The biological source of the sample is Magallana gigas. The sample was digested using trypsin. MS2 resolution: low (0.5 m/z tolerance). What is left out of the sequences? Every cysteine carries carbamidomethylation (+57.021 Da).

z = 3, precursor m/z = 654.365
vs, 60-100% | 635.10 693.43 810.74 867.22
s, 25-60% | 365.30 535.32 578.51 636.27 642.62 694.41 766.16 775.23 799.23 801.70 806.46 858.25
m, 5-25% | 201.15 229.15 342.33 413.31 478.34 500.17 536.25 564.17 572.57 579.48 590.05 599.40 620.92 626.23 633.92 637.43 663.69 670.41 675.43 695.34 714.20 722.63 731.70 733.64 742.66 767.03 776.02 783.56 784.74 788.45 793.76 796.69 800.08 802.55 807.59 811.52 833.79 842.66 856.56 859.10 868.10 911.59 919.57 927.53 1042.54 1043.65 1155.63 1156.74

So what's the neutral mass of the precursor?
(m/z − 1.00728) × 3 = 1960.073 Da.

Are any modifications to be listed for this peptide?
No modifications to list.

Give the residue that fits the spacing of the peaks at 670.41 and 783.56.
gap=113.15; residue=leucine or isoleucine (L/I); residue mass=113.08

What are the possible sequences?
1) DLLASGILQMILGTGISMK, probability 99%

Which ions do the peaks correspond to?
a2	201.15
b2	229.15
b3	342.33
y3	365.30
b4	413.31
y4	478.34
b5	500.17
y5	535.32
y5+i	536.25
b11(2+)	578.51
y11(2+)	590.05
b12(2+)	635.10
b13(2+)	663.69
b7	670.41
y7-H2O	675.43
y7	693.43
y7+i	694.41
b14(2+)	714.20
y14-H2O(2+)	722.63
y14(2+)	731.70
b15-H2O(2+)	733.64
b15(2+)	742.66
y15-H2O(2+)	766.16
y15(2+)	775.23
b8	783.56
y8-H2O	788.45
b16(2+)	799.23
y8	806.46
y8+i	807.59
y16(2+)	810.74
b17(2+)	842.66
y17(2+)	867.22
b9	911.59
y9	919.57
b10	1042.54
b10+i	1043.65
b11	1155.63
b11+i	1156.74